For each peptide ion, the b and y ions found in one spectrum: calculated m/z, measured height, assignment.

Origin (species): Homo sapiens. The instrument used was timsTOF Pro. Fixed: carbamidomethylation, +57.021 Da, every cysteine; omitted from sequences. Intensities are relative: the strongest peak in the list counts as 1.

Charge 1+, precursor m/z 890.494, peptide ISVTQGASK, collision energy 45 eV
* 305.182/0.79 = y3
* 362.203/1.00 = y4
* 490.262/0.60 = y5
* 529.298/0.72 = b5
* 591.310/0.64 = y6
* 657.357/0.49 = b7

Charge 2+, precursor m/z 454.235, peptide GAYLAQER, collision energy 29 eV
* 292.129/0.22 = b3
* 304.162/0.29 = y2
* 432.220/0.52 = y3
* 503.257/0.77 = y4
* 616.341/1.00 = y5
* 779.405/0.49 = y6

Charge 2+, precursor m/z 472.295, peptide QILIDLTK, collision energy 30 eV
* 242.150/0.82 = b2
* 248.160/0.11 = y2
* 355.234/0.44 = b3
* 361.245/0.94 = y3
* 476.271/1.00 = y4
* 583.345/0.46 = b5
* 589.356/0.56 = y5
* 702.440/0.87 = y6
* 797.477/0.32 = b7
* 815.524/0.28 = y7

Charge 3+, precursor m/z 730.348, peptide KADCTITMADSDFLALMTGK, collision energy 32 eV
* 305.182/0.84 = y3
* 436.222/0.77 = y4
* 576.245/0.69 = b5
* 620.344/0.78 = y6
* 689.329/0.62 = b6
* 733.428/0.46 = y7
* 790.376/0.92 = b7
* 820.868/0.75 = b15++
* 880.496/0.50 = y8
* 921.417/1.00 = b8
* 993.454/0.83 = b18++
* 995.523/0.52 = y9
* 1082.555/0.43 = y10
* 1107.481/0.40 = b10
* 1197.582/0.60 = y11
* 1268.619/0.20 = y12
* 1309.540/0.56 = b12

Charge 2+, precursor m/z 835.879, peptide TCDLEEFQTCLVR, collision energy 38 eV
* 262.086/0.95 = b2
* 377.113/0.60 = b3
* 387.271/0.51 = y3
* 547.302/0.63 = y4
* 619.239/0.69 = b5
* 648.350/0.55 = y5
* 748.282/0.57 = b6
* 776.408/1.00 = y6
* 895.350/0.34 = b7
* 923.477/0.33 = y7
* 1052.519/0.72 = y8
* 1181.562/0.73 = y9
* 1294.646/0.56 = y10
* 1409.673/0.60 = y11

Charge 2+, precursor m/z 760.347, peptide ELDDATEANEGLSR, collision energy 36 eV
* 375.235/0.29 = y3
* 544.225/1.00 = b5
* 561.299/0.54 = y5
* 645.273/0.56 = b6
* 675.342/0.39 = y6
* 746.379/0.38 = y7
* 774.315/0.24 = b7
* 875.422/0.46 = y8
* 959.395/0.17 = b9
* 976.469/0.60 = y9
* 1047.506/0.28 = y10
* 1162.533/0.34 = y11